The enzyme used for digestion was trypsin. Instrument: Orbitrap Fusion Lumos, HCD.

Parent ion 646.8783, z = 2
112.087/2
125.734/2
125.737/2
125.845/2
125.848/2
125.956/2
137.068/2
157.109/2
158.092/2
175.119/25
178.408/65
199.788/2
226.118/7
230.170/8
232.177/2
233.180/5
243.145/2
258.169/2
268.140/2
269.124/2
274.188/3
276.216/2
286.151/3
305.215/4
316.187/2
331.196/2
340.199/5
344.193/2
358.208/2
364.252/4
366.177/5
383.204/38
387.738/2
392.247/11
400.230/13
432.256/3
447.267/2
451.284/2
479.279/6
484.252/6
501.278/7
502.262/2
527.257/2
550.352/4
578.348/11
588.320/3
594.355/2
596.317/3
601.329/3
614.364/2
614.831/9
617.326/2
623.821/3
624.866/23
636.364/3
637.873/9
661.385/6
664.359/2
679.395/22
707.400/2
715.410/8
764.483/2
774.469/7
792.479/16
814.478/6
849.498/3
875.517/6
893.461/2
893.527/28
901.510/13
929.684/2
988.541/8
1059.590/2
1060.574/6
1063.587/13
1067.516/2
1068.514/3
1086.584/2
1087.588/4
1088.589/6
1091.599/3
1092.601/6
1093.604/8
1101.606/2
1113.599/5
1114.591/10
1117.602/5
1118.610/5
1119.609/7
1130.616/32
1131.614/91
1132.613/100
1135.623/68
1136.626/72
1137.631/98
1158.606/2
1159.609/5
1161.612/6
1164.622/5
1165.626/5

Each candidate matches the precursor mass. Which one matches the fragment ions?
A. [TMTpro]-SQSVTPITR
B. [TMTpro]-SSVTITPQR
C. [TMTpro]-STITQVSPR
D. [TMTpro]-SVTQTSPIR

B
Match counts for b and y ions: 3 for A, 14 for B, 4 for C and 3 for D.

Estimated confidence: 99%
Marked peaks: y3-NH3 = 383.204, b6 = 893.527, y1 = 175.119, b4 = 679.395, b5 = 792.479, y3 = 400.230, y8 = 901.510, b1 = 392.247, b3 = 578.348, precursor-H2O++ = 637.873, y6 = 715.410, b5-H2O = 774.469, y4 = 501.278, b6-H2O = 875.517, b4-H2O = 661.385, b2 = 479.279, y7 = 814.478, y4-NH3 = 484.252, a1 = 364.252, tag ion = 305.215, a3 = 550.352, y2-NH3 = 286.151, y5 = 614.364, a5 = 764.483, y6++ = 358.208, y1-NH3 = 158.092, a2 = 451.284, b8-NH3 = 1101.606, immonium R-NH3 = 112.087, int. TIT = 316.187, y1-H2O = 157.109